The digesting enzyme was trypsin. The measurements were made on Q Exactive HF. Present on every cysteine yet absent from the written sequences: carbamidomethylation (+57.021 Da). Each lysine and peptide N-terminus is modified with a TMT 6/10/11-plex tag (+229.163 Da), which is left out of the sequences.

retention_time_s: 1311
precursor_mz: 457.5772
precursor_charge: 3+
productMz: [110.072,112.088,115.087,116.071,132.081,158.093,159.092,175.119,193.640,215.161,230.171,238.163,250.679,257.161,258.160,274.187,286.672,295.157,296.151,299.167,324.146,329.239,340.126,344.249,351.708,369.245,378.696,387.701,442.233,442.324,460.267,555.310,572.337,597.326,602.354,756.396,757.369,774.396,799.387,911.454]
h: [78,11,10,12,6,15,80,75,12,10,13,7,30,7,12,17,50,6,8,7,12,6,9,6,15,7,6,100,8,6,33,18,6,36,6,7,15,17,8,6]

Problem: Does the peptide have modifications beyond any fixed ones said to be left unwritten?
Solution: No.

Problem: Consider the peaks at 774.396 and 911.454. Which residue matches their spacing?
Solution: The gap amounts to 137.058; the matching residue is histidine (H) at residue mass 137.059.

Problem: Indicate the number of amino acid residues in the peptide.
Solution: Its length is 9 residues.

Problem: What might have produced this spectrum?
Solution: RADSDHWVR
Certainty: firm, 99%

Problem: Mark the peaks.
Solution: 110.07 (imm(H)) | 112.09 (imm(R-NH3)) | 158.09 (y1-NH3) | 159.09 (imm(W)) | 175.12 (y1) | 193.64 (b1++) | 230.17 (intact tag) | 257.16 (y2-NH3) | 274.19 (y2) | 286.67 (b3++) | 296.15 (int(HW-CO)) | 299.17 (y4++) | 324.15 (int(HW)) | 340.13 (int(SDH)) | 378.70 (b5-H2O++) | 387.70 (b5++) | 460.27 (y3) | 555.31 (b3-NH3) | 572.34 (b3) | 597.33 (y4) | 757.37 (b5-NH3) | 774.40 (b5) | 799.39 (y6) | 911.45 (b6)

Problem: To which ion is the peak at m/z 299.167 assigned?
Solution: The peak at m/z 299.167 belongs to y4++, i.e. the last 4 residues (HWVR), charge 2+.